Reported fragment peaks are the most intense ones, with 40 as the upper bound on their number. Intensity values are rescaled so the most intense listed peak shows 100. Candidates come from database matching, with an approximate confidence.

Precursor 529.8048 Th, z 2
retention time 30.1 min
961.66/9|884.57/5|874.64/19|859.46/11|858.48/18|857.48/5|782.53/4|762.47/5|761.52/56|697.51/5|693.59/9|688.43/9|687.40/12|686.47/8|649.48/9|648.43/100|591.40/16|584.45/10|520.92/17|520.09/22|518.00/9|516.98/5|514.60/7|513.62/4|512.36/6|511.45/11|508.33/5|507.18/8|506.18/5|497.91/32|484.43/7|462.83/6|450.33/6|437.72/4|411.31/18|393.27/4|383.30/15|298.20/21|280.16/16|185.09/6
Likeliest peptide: PSILGGM[+15.9949]IVR (0.99)
PTMs: oxidation on M7
Chemical formula: C46H83N13O13S
Calculated mass: 1057.5954 Da
Intensity explained: 57%
Bonds covered: 6 of 9
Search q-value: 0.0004
Source protein: ATP synthase peripheral stalk subunit OSCP, mitochondrial (ATP5PO, P48047)
Observed mass: 1057.595 Da
Cleavage: one end was not made by the enzyme
Residues the ladder does not order: G6-V9
Matched peaks: 591.40 -> y5; 648.43 -> y6; 761.52 -> y7; 874.64 -> y8; 961.66 -> y9; 185.09 -> b2; 298.20 -> b3; 411.31 -> b4; 884.57 -> b9; 857.48 -> y8-NH3; 280.16 -> b3-H2O; 393.27 -> b4-H2O; 450.33 -> b5-H2O; 383.30 -> a4; 649.48 -> y6 M+1; 762.47 -> y7 M+1

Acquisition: The sample originates from Homo sapiens. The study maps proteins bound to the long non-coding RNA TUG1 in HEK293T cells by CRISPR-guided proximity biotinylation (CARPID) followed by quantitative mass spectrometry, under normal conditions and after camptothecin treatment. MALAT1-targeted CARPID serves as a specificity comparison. The sample: strain: HEK293T; material: cells; treatment: bait: MALAT1-targeting guide RNA; method: CARPID proximity labelling, LC-MS/MS. Digestion enzyme: trypsin. MS2 resolution: low (0.5 m/z tolerance).